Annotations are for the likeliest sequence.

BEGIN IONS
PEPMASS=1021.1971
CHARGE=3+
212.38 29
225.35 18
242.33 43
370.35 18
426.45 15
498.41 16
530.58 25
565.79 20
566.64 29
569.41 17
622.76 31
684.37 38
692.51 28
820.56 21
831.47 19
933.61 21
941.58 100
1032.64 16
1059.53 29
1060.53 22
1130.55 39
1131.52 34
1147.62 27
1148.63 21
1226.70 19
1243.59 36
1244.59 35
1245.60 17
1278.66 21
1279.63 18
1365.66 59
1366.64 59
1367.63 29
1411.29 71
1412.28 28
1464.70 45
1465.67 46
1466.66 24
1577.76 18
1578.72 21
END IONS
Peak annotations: -
Best candidate: unidentified
Neutral mass: 3060.569 Da

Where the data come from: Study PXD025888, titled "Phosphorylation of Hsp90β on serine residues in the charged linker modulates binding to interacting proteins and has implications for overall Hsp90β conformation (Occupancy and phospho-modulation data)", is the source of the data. Organism: Homo sapiens. These spectra were measured on Orbitrap Fusion. Fragment masses are of low resolution, good to about 0.5 m/z.